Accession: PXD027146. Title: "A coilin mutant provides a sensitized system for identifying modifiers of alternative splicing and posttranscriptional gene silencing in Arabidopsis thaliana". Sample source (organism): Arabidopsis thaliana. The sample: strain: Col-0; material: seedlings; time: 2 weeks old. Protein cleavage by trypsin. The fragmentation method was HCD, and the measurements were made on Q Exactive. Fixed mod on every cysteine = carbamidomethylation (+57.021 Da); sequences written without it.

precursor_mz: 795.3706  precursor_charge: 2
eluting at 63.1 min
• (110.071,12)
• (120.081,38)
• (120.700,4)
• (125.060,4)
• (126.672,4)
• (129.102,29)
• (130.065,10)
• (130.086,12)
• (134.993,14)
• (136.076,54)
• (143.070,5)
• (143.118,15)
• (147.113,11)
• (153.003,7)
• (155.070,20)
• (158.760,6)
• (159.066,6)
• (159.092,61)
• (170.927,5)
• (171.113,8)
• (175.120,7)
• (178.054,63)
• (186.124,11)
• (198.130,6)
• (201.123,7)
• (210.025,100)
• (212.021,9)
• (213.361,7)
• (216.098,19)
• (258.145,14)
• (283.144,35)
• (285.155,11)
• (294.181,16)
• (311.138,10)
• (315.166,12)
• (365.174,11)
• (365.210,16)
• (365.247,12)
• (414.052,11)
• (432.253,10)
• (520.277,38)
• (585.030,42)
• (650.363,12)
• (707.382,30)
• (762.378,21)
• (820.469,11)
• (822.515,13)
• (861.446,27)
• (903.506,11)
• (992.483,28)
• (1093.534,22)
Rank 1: YFWTMVNQPEFK [good]
Modifications: none | Formula: C77H104N16O19S | Mass error: -7.4 ppm | Matched intensity: 41% | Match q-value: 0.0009 | Measured neutral mass: 1588.727 Da | Stretches of unproven order: Y1-F2, N7-Q8, P9-E10
Labelled peaks:
| m/z | ion |
|---|---|
| 159.092 | imm W |
| 136.076 | imm Y |
| 520.277 | y4+ |
| 120.081 | imm F |
| 283.144 | a2+ |
| 129.102 | y1-H2O+ |
| 992.483 | y8+ |
| 861.446 | y7+ |
| 1093.534 | y9+ |
| 762.378 | y6+ |
| 294.181 | y2+ |
| 130.086 | y1-NH3+ |
| 147.113 | y1+ |
| 311.138 | b2+ |